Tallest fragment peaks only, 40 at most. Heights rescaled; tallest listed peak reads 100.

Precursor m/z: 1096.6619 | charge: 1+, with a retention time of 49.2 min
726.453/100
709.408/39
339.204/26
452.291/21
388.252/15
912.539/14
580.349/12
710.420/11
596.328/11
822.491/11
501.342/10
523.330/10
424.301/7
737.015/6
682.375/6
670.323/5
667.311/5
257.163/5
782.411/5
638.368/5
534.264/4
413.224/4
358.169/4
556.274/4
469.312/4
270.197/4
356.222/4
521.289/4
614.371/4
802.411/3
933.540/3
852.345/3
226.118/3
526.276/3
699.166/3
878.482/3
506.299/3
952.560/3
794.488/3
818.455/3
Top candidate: ALWPQIIQK
Chance of being right: 99%
Chemical formula: C53H85N13O12 | Calculated mass: 1095.6441 Da | Error: +9.6 ppm | Share of listed intensity explained: 71% | Backbone bonds with an ion: 5 of 8 | Protein's organism: Homo sapiens | Neutral mass: 1095.655 Da | Order taken from the database: A1-L2, P4-Q5, Q8-K9
Fragment annotation: 388.25 (y3), 501.34 (y4), 726.45 (y6), 912.54 (y7), 596.33 (b5), 709.41 (b6), 822.49 (b7), 257.16 (y2-H2O), 794.49 (a7), 226.12 (internal-PQ), 339.20 (internal-PQI), 452.29 (internal-PQII), 580.35 (internal-PQIIQ), 710.42 (b6 isotope)

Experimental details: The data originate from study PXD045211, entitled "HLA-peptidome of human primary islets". Sampled organism(s): Homo sapiens. The sample: material: pancreatic islets; clinical group: non-diabetic donor; treatment: none (untreated); extract: HLA class I-bound peptides (W6/32 immunoprecipitation). Digestion enzyme: none used. Instrument: timsTOF SCP.